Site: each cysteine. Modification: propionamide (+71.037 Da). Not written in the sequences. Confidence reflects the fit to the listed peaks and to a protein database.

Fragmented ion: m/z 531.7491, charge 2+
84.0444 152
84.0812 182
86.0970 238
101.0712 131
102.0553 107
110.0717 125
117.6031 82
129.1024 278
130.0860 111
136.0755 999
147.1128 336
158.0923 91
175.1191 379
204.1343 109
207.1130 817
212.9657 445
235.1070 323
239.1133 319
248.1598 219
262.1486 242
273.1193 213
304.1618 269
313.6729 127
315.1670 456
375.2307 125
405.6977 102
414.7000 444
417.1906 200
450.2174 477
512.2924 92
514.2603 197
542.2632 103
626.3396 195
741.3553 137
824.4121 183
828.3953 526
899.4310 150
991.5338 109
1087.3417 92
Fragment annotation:
mz,ion
175.1191,y1
262.1486,y2
375.2307,y3
512.2924,y4
626.3396,y5
313.6729,y5++
741.3553,y6
828.3953,y7
414.7000,y7++
899.4310,y8
450.2174,y8++
235.1070,b2
158.0923,y1-NH3
405.6977,y7-H2O++
207.1130,a2
86.0970,imm(L/I)
110.0717,imm(H)
136.0755,imm(Y)
Putative peptide: YASDNHLSR (confidence 99%)
Calculated monoisotopic mass: 1061.4890 Da; Intensity explained: 57%; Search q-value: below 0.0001; Protein: Transmembrane 4 L six family member 1 (TM4SF1, A0AAA9SNK8); Organism: Bos taurus; Order taken from the database: none

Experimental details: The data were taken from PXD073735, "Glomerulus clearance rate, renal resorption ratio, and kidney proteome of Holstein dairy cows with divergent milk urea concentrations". The sample was sourced from Bos taurus. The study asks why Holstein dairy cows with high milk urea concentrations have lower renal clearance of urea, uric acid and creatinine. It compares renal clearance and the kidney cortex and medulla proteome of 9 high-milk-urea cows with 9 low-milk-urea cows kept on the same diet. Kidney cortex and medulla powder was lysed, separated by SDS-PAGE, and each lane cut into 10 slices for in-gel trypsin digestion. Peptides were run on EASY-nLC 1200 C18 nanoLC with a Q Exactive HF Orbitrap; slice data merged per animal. Conditions of this sample: strain: German Holstein; material: kidney cortex and medulla; medium: total mixed ration, 15% crude protein. The digestion used trypsin. Measurements were performed with Q Exactive HF as the instrument.